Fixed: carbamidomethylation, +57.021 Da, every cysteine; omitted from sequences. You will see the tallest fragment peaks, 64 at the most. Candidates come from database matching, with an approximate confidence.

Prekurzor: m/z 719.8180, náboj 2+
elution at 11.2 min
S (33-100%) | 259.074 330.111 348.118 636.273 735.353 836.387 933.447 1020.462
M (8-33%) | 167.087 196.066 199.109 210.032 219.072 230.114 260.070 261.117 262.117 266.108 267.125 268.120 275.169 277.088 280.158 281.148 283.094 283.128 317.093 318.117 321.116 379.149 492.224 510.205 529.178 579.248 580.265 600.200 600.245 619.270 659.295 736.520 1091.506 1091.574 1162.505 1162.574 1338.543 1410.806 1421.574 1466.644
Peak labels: [(230.114, "internal-AAS"), (259.074, "b2-H2O"), (275.169, "y2"), (277.088, "b2"), (330.111, "b3-H2O"), (348.118, "b3"), (492.224, "y4"), (579.248, "y5"), (636.273, "y6"), (735.353, "y7"), (836.387, "y8"), (933.447, "y9"), (1020.462, "y10"), (1091.506, "y11"), (1162.574, "y12")]
Possible sequences: {"EM[+15.9949]AASPTVGSCGQK": 0.99}
Modifications: oxidation on M2
Calculated mass: 1437.6228 Da
Matched intensity: 57%
From protein: Uncharacterized protein (A0A5F9CGU7)
Position in protein: 42-55
Protein's organism: Oryctolagus cuniculus

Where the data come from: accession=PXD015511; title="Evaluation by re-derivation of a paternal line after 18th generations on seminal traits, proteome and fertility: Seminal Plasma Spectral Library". Species: Oryctolagus cuniculus. The sample: strain: paternal line R; material: seminal plasma; extract: 1D SDS-PAGE gel slices, in-gel trypsin digest. The proteins had been digested by trypsin. What were the spectra measured on? TripleTOF 5600.